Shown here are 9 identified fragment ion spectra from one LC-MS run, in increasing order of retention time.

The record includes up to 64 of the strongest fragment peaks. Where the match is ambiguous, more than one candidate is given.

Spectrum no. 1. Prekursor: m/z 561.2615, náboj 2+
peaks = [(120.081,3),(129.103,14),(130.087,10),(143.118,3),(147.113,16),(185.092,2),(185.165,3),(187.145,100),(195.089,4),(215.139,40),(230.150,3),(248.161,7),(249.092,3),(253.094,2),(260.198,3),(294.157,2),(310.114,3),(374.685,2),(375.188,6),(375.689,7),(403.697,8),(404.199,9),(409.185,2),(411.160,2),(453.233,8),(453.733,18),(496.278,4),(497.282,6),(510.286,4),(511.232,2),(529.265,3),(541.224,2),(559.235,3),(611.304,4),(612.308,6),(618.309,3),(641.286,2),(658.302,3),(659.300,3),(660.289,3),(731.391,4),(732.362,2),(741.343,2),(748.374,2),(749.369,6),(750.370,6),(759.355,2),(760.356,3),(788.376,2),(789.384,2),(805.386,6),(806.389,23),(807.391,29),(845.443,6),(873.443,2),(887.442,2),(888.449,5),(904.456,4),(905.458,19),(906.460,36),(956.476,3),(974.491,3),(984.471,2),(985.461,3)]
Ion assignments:
y1 +K 147.11
y2 +L 260.20
y5 +NDE 618.31
y6 +L 731.39
y7 +N 845.44
y8 +E 974.49
y1-H2O 129.10
y1-NH3 130.09
y8-H2O 956.48
a2 249.09
prec-CH4SO^2 529.27
Peptide call: M[Oxidation]ENLNDELK (fairly high)

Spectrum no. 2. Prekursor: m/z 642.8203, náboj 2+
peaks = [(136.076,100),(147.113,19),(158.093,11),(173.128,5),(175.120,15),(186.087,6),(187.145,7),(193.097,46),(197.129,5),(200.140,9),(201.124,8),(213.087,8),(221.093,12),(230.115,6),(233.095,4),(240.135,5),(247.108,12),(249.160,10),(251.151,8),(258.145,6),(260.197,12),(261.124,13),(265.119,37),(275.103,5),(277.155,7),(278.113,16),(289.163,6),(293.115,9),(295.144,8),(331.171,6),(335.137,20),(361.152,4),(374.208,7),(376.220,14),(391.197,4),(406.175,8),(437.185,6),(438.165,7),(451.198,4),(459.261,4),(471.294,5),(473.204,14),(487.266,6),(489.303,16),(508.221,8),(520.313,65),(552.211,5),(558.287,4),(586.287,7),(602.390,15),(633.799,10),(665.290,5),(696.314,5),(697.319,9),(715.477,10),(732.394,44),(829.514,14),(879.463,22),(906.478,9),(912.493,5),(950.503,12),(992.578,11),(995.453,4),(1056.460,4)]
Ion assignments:
y1 +K 147.11
y2 +I 260.20
y4 +PY 520.31
y6 +PD 732.39
y7 +F 879.46
y8 +A 950.50
b2 +GY 221.09
b3 +N 335.14
b4 +A 406.18
a2 193.10
internal NA-CO 158.09
internal NA 186.09
internal PD 213.09
internal YI-CO 249.16
internal PY 261.12
internal YI 277.16
internal YN 278.11
internal PYI 374.21
internal PDPY 473.20
internal PDPYI 586.29
Imm-Y 136.08
Peptide call: GYNAFPDPYIK (high)

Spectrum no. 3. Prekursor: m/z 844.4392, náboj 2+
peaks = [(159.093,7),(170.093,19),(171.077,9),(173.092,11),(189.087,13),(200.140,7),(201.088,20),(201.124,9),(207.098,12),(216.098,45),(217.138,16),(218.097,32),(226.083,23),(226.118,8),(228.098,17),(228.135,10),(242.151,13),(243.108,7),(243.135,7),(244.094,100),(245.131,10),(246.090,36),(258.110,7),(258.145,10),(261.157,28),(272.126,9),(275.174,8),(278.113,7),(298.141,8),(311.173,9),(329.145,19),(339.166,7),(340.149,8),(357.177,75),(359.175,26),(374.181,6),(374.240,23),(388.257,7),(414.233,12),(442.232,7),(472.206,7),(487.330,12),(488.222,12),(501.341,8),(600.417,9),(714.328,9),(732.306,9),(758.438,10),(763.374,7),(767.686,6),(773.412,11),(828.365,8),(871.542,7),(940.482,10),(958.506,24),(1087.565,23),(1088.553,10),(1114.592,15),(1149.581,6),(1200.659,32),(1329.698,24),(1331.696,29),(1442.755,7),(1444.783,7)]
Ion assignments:
y2 +NK 261.16
y3 +I 374.24
y4 +I 487.33
y5 +L 600.42
y8 +END 958.51
y9 +E 1087.57
y10 +L 1200.66
y11 +M 1331.70
y12 +I 1444.78
b2 +NE 244.09
b3 +I 357.18
b4 +M 488.22
b2-H2O 226.08
b3-H2O 339.17
b3-NH3 340.15
a2 216.10
internal IN-CO 200.14
internal IM-CO 217.14
internal IN 228.14
internal EI 243.14
internal IM 245.13
internal ENDL 472.21
Peptide call: NEIMLEENDLIINK (high)

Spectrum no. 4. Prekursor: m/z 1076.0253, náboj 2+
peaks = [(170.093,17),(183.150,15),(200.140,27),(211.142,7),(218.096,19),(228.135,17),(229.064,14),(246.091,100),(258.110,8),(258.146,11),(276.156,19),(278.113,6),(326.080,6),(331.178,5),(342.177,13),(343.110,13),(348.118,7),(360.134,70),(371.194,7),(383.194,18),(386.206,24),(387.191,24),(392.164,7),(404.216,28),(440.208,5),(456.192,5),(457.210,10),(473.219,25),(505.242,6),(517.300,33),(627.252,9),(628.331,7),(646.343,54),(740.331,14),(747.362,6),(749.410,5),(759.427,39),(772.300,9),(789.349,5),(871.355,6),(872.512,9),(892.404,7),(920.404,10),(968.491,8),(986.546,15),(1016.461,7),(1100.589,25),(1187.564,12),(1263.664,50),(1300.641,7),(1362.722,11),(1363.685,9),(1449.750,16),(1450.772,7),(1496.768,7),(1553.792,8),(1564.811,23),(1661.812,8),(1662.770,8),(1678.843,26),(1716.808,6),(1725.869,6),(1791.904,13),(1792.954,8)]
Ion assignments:
y2 +EK 276.16
y3 +Q 404.22
y4 +I 517.30
y5 +E 646.34
y6 +I 759.43
y7 +I 872.51
y8 +N 986.55
y9 +N 1100.59
y10 +Y 1263.66
y11 +V 1362.72
y12 +S 1449.75
y14 +ND 1678.84
y15 +I 1791.90
b2 +NM 246.09
b3 +N 360.13
b4 +I 473.22
y2-H2O 258.15
y3-H2O 386.21
y3-NH3 387.19
y5-H2O 628.33
y14-NH3 1661.81
b2-NH3 229.06
b3-NH3 343.11
b4-NH3 456.19
b7-NH3 772.30
b8-NH3 871.36
a2 218.10
internal NI-CO 200.14
internal NI 228.14
internal QE 258.11
internal YN 278.11
internal NIN 342.18
internal EIQ 371.19
internal YNNI 505.24
Peptide call: NMNINDSVYNNIIEIQEK (high)

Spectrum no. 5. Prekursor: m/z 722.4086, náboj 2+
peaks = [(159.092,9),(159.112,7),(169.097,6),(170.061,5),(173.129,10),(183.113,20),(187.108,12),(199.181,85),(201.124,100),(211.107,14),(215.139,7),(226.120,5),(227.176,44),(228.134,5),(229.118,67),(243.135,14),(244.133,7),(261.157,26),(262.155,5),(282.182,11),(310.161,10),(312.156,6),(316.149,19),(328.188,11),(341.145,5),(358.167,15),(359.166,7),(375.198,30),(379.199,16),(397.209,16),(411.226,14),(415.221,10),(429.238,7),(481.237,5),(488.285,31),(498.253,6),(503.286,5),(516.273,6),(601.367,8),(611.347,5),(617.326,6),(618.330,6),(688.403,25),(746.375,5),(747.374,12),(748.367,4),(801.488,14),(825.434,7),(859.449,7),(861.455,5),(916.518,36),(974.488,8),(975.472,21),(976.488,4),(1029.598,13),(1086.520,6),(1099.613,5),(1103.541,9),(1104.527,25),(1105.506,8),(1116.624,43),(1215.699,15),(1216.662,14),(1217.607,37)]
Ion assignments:
y2 +NK 261.16
y3 +N 375.20
y4 +I 488.29
y5 +I 601.37
y6 +S 688.40
y7 +L 801.49
y8 +D 916.52
y9 +L 1029.60
y10 +S 1116.62
y11 +V 1215.70
b2 +EV 229.12
b3 +V 328.19
b4 +S 415.22
y2-NH3 244.13
y10-NH3 1099.61
b2-H2O 211.11
b4-H2O 397.21
b8-H2O 825.43
a2 201.12
internal VS-CO 159.11
internal VS-H2O 169.10
internal VS 187.11
internal IN 228.13
internal SLD 316.15
internal SLDL 429.24
Peptide call: EVVSLDLSIINNK (high)
Looks chimeric with: LILEDIENEINK/2 at m/z 721.89, with b2 227.18, y4 503.29, y5 617.33, y6 746.38, y8 974.49

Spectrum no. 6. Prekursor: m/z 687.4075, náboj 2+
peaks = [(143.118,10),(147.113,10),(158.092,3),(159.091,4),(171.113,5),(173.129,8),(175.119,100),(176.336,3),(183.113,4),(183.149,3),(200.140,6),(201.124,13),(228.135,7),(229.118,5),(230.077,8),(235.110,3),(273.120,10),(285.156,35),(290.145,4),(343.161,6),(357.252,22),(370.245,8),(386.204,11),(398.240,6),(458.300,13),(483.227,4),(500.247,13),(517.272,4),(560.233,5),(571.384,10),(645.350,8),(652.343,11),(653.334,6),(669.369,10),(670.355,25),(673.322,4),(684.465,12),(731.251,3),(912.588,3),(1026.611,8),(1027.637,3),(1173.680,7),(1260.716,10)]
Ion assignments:
y1 +K 147.11
y3 +PI 357.25
y4 +T 458.30
y5 +I 571.38
y6 +I 684.47
y9 +DNL 1026.61
y10 +F 1173.68
y11 +S 1260.72
b2 +IS 201.12
b2-H2O 183.11
b5-NH3 560.23
b6-NH3 673.32
a2 173.13
internal DNL 343.16
Peptide call: ISFDNLIITPIK (high)

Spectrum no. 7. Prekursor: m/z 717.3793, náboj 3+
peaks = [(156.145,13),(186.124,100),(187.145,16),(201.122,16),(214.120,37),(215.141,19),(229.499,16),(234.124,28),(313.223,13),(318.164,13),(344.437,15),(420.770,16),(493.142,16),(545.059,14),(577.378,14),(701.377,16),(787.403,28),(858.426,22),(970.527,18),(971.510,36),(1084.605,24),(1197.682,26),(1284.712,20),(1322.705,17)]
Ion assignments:
y7 787.40
y8 +A 858.43
y9 +L 971.51
y10 +L 1084.61
y11 +I 1197.68
y12 +S 1284.71
b2 +NV 214.12
a2 186.12
internal LS 201.12
Peptide call: NVNFYDLSILLASHSDTLK (fairly high)

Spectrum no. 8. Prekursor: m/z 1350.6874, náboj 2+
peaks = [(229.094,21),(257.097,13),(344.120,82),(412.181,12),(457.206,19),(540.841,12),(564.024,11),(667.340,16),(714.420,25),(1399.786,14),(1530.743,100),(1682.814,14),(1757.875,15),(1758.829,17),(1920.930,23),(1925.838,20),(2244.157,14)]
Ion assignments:
y12 1530.74
y14 +NI 1757.88
y15 +Y 1920.93
y18 +PLL 2244.16
b2 +NN 229.09
b3 +D 344.12
b4 +L 457.21
b6 +PL 667.34
internal PLLYNI 714.42
Peptide call: NNDLPLLYNIPFNYTLEELYNK (fairly high)

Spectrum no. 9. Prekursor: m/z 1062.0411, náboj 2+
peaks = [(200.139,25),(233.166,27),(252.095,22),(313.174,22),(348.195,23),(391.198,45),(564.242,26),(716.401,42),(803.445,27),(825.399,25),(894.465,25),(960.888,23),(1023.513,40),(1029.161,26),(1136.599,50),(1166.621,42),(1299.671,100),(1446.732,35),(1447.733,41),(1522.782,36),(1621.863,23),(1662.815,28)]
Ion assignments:
y7 894.47
y8 +E 1023.51
y9 +I 1136.60
y10 +Y 1299.67
y11 +F 1446.73
y13 +DT 1662.82
b3 +IFS 348.20
a2 233.17
internal INY 391.20
y11+i 1447.73
Peptide call: IFSIDTFYIEDIINYTR (fairly high)

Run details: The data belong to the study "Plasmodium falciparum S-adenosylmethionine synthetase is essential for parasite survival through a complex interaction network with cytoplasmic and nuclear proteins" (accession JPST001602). Conditions of this sample: organism: Plasmodium falciparum; strain: NF54; extract: streptavidin pull-down of biotinylated proteins; method: nanoLC-MS/MS Orbitrap Exploris 480 DDA positive mode. The enzyme used for digestion was trypsin. Tandem mass spectra were obtained by HCD.